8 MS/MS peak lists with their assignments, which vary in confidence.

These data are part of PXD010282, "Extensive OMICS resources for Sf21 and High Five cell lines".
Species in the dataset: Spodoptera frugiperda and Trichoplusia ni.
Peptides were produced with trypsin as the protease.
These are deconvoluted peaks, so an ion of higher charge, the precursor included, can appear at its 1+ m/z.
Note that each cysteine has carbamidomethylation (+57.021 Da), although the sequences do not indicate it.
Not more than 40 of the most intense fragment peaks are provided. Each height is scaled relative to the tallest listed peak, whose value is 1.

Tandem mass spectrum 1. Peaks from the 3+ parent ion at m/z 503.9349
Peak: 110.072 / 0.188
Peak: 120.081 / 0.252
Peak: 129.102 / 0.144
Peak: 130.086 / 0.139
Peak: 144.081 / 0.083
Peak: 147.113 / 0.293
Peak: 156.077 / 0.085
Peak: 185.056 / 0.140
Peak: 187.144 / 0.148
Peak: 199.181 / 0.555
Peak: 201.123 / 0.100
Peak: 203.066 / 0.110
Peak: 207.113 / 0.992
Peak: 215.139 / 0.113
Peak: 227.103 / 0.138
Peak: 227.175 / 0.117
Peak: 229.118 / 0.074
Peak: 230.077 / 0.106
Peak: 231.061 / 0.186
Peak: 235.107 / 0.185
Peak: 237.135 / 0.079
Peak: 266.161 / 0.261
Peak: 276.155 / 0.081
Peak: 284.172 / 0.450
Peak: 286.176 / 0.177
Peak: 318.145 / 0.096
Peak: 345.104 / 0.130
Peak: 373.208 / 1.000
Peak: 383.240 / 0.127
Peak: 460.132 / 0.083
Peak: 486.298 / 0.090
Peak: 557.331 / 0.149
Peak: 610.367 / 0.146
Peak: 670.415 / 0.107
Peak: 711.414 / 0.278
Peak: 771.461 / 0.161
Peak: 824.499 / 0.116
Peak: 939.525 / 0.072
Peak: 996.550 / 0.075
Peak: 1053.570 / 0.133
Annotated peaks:
mz,ion
147.113,y1 +K
284.172,y2 +H
383.240,y3 +V
610.367,y5 +NL
711.414,y6 +T
824.499,y7 +L
939.525,y8 +D
996.550,y9 +G
1053.570,y10 +G
227.175,b2 +IL
129.102,y1-H2O
130.086,y1-NH3
266.161,y2-H2O
199.181,a2
230.077,int. DGG
345.104,int. DDGG
110.072,imm(H)
Proposed peptide: ILDDGGDLTNLVHK 99%

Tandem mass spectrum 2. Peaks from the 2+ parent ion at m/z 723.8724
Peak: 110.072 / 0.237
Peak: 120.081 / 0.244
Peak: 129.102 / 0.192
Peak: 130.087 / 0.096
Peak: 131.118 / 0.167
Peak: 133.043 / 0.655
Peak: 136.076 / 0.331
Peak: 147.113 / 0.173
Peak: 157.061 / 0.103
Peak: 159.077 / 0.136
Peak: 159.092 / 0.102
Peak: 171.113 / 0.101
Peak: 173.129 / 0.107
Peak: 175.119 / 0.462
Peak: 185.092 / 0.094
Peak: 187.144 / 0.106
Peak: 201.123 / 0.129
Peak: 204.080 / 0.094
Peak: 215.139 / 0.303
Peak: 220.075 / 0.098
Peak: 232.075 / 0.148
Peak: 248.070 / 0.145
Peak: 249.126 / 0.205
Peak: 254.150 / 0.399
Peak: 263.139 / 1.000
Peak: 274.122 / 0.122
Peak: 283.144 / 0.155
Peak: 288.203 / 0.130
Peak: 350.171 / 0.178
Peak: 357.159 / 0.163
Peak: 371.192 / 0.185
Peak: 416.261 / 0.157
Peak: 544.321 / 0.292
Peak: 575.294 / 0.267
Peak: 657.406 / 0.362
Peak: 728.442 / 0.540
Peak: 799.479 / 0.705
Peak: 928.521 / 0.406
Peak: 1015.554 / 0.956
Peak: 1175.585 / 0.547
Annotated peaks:
mz,ion
175.119,y1 +R
288.203,y2 +I
416.261,y3 +Q
544.321,y4 +Q
657.406,y5 +L
728.442,y6 +A
799.479,y7 +A
928.521,y8 +E
1015.554,y9 +S
1175.585,y10 +C
159.077,b2 +AS
254.150,b3-H2O
173.129,int. SL-CO
201.123,int. SL
220.075,int. CS-CO
248.070,int. CS
274.122,int. LC
133.043,imm(C(cam))
Proposed peptide: ASLCSEAALQQIR 99%

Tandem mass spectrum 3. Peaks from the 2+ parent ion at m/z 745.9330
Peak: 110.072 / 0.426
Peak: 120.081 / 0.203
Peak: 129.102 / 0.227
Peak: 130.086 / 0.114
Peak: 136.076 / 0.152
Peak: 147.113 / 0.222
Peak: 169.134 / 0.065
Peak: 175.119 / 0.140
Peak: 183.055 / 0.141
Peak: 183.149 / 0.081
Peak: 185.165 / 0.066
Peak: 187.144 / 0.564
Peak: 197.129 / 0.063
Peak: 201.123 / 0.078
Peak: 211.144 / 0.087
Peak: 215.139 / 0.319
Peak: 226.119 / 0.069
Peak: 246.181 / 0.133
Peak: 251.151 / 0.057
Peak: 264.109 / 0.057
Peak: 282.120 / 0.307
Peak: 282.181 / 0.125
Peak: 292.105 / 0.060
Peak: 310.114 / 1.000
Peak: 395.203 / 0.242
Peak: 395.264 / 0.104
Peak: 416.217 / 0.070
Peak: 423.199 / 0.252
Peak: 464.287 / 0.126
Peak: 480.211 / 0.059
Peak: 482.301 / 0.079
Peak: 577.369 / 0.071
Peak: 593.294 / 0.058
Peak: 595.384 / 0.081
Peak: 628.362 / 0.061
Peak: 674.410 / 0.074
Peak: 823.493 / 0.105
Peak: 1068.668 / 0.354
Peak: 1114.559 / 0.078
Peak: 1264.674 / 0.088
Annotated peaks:
mz,ion
147.113,y1 +K
246.181,y2 +V
674.410,y6
1068.668,y10
310.114,b3 +N[Deamidated]GH
423.199,b4 +L
129.102,y1-H2O
130.086,y1-NH3
292.105,b3-H2O
282.120,a3
395.203,a4
183.149,int. LP-CO
201.123,int. IS
211.144,int. LP
251.151,int. HL
282.181,int. PLA
395.264,int. LPLA
482.301,int. PLAIS
595.384,int. PLAISL
110.072,imm(H)
Proposed peptide: N[Deamidated]GHLPLAISLIDVK 85%

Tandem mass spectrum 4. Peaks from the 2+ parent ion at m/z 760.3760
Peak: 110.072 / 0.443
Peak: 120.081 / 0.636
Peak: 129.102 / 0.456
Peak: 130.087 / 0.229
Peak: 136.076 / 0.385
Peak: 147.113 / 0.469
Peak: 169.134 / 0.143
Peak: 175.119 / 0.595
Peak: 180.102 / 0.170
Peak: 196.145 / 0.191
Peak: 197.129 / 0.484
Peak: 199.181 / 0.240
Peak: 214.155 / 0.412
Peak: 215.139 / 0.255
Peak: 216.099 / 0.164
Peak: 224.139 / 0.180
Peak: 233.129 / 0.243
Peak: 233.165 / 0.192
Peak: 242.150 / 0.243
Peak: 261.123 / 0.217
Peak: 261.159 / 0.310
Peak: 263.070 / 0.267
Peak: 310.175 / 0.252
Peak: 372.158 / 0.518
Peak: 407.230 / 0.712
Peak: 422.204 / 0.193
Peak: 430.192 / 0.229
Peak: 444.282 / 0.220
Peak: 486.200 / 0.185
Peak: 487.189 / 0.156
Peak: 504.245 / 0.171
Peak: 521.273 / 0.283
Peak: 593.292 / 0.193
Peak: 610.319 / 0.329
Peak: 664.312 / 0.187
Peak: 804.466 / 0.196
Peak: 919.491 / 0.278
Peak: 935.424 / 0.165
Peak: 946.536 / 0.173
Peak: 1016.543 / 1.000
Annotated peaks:
mz,ion
147.113,y1 +K
310.175,y2 +Y
407.230,y3 +P
521.273,y4 +N
804.466,y7 +GIL
919.491,y8 +N[Deamidated]
1016.543,y9 +P
242.150,b2 +QL
129.102,y1-H2O
130.087,y1-NH3
504.245,y4-NH3
224.139,b2-H2O
372.158,b3-NH3
486.200,b4-H2O
487.189,b4-NH3
214.155,a2
233.129,int. PY-CO
261.123,int. PY
263.070,int. M[Oxidation]D
610.319,int. PN[Deamidated]GILN
136.076,imm(Y)
Proposed peptide: QLM[Oxidation]DPN[Deamidated]GILNPYK 99%

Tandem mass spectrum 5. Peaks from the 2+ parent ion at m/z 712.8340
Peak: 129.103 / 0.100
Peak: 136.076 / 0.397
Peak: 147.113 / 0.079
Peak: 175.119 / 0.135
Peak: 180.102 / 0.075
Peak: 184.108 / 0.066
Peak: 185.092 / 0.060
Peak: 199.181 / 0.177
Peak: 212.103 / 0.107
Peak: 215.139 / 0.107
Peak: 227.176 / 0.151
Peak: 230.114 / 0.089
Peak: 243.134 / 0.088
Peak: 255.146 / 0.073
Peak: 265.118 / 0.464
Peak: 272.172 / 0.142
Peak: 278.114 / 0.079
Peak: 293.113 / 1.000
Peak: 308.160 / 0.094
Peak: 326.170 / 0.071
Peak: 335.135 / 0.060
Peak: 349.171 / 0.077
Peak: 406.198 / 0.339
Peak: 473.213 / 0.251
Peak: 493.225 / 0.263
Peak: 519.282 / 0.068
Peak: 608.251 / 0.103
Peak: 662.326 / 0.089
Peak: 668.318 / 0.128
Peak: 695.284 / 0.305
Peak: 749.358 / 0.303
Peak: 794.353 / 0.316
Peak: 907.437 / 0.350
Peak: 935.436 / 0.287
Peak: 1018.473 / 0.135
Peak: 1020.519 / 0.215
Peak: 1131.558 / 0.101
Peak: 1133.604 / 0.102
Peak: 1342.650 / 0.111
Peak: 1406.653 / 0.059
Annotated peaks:
mz,ion
175.119,y1 +R
272.172,y2 +P
662.326,y5 +ATW[Dioxidation]
749.358,y6 +S
230.114,b2 +QT
935.436,b8
255.146,y2-NH3
1018.473,y8-CH4SO
1131.558,y9-CH4SO
212.103,b2-H2O
326.170,b3-NH3
907.437,a8
Proposed peptide: QTLM[Oxidation]WSATW[Dioxidation]PR 80%

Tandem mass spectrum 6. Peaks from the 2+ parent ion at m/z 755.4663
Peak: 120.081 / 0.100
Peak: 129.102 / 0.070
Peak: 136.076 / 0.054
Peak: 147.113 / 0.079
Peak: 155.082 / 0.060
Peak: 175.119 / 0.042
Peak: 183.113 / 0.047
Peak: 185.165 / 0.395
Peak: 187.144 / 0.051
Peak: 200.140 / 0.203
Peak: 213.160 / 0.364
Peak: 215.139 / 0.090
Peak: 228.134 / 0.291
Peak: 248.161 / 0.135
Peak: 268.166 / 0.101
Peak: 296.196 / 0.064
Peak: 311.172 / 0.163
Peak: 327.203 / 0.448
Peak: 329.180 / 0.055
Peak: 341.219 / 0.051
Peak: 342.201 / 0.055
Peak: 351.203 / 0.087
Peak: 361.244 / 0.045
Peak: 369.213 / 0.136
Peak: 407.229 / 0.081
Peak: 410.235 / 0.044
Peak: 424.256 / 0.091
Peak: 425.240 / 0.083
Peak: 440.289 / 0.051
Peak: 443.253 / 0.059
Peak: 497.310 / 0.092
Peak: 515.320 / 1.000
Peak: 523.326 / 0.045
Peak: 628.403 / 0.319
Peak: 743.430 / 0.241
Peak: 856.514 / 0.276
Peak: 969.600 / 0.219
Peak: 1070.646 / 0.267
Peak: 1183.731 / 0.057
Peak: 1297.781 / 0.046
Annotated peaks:
mz,ion
147.113,y1 +K
248.161,y2 +T
361.244,y3 +L
515.320,y5 +PG
628.403,y6 +L
743.430,y7 +D
856.514,y8 +I
969.600,y9 +L
1070.646,y10 +T
1183.731,y11 +L
1297.781,y12 +N
213.160,b2 +VL
327.203,b3 +N
440.289,b4 +L
129.102,y1-H2O
497.310,y5-H2O
523.326,b5-H2O
185.165,a2
155.082,int. PG
187.144,int. LT-CO
200.140,int. LN-CO
215.139,int. LT
228.134,int. LN
268.166,int. LPG
311.172,int. NLT-H2O
329.180,int. NLT
341.219,int. LNL
342.201,int. LID
369.213,int. PGLT
443.253,int. TLID
Proposed peptide: VLNLTLIDLPGLTK 99%

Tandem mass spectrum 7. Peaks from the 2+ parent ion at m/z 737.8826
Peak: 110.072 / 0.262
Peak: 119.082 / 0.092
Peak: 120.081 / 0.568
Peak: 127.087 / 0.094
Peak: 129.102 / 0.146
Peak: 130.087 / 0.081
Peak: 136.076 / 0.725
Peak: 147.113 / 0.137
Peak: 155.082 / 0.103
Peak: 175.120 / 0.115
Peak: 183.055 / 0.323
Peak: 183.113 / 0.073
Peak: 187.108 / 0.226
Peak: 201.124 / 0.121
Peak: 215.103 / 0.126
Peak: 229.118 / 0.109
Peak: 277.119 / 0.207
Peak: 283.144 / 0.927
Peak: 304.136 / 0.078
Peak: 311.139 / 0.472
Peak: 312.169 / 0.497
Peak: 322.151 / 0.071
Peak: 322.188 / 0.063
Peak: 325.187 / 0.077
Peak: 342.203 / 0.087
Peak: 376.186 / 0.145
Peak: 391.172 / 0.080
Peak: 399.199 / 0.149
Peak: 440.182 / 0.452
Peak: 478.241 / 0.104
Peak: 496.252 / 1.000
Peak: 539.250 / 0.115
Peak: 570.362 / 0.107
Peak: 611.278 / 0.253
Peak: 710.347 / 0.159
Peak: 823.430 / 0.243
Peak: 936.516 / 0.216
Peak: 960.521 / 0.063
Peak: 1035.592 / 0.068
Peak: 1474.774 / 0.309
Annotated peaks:
mz,ion
147.113,y1 +K
399.199,y3 +S[Formyl]H
496.252,y4 +P
611.278,y5 +D
710.347,y6 +V
823.430,y7 +L
936.516,y8 +I
1035.592,y9 +V
311.139,b2 +YF
440.182,b3 +E
539.250,b4 +V
129.102,y1-H2O
130.087,y1-NH3
478.241,y4-H2O
283.144,a2
187.108,int. VD-CO
201.124,int. EV-CO
215.103,int. VD
229.118,int. EV
277.119,int. FE
342.203,int. EVI
376.186,int. FEV
110.072,imm(H)
120.081,imm(F)
136.076,imm(Y)
Proposed peptide: YFEVILVDPS[Formyl]HK 75%

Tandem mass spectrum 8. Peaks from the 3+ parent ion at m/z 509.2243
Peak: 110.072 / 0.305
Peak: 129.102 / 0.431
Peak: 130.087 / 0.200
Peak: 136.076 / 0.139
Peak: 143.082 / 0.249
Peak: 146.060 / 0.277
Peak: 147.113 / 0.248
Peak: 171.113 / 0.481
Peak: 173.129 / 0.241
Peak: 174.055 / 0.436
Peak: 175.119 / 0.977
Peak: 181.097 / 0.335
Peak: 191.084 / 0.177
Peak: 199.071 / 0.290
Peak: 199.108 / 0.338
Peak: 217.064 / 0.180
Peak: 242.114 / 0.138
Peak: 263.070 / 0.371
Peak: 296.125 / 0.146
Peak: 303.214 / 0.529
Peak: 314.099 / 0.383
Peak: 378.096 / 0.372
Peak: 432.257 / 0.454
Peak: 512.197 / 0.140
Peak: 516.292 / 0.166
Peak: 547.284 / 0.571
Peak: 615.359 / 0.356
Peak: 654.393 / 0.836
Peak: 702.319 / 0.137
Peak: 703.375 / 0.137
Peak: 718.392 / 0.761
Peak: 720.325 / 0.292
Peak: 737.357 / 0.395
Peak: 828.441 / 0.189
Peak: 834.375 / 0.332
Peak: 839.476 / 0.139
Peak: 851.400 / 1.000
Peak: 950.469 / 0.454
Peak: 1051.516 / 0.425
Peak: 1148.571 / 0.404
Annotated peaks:
mz,ion
175.119,y1 +R
303.214,y2 +K
432.257,y3 +E
547.284,y4 +D
737.357,y5 +W[Trp->Kynurenin]
851.400,y6 +N
950.469,y7 +V
1051.516,y8 +T
1148.571,y9 +P
263.070,b2 +M[Oxidation]D
378.096,b3 +D
720.325,y5-NH3
834.375,y6-NH3
199.071,b2-CH4SO
314.099,b3-CH4SO
512.197,b5-CH4SO
171.113,int. PT-CO
181.097,int. PT-H2O
199.108,int. PT
Proposed peptide: M[Oxidation]DDPTVNW[Trp->Kynurenin]DEKR 90%